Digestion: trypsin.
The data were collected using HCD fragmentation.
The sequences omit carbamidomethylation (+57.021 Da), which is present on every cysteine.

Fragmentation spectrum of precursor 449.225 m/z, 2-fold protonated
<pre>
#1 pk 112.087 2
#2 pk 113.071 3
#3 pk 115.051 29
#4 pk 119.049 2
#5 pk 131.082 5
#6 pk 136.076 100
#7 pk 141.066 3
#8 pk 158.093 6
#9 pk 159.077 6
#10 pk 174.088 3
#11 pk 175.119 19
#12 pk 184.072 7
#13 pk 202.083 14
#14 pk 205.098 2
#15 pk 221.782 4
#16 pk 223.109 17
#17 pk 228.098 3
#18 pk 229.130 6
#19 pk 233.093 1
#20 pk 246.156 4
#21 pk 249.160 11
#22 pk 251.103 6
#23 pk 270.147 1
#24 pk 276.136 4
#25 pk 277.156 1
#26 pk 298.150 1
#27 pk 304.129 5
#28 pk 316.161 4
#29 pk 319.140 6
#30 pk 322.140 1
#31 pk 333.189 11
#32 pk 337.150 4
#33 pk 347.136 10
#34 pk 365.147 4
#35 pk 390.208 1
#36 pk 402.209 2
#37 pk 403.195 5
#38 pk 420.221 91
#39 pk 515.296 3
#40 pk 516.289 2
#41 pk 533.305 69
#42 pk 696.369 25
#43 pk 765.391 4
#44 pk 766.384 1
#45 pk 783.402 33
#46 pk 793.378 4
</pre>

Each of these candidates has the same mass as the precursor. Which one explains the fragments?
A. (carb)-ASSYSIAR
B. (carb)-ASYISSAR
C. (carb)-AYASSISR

B, (carb)-ASYISSAR. Ion types: b and y; matched: 6 for A, 10 for B and 3 for C.

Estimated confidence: confident
Fragment annotation: 112.09 = imm R-NH3, 115.05 = b1, 131.08 = internal-SA-CO, 136.08 = imm Y, 141.07 = internal-SA-H2O, 158.09 = y1-NH3, 159.08 = internal-SA, 174.09 = a2, 175.12 = y1, 184.07 = b2-H2O, 202.08 = b2, 223.11 = internal-SY-CO, 229.13 = y2-NH3, 233.09 = internal-SY-H2O, 246.16 = y2, 249.16 = internal-YI-CO, 251.10 = internal-SY, 277.16 = internal-YI, 316.16 = y3-NH3, 333.19 = y3, 337.15 = a3, 347.14 = b3-H2O, 365.15 = b3, 402.21 = y4-H2O, 403.20 = y4-NH3, 420.22 = y4, 515.30 = y5-H2O, 533.31 = y5, 696.37 = y6, 765.39 = y7-H2O, 783.40 = y7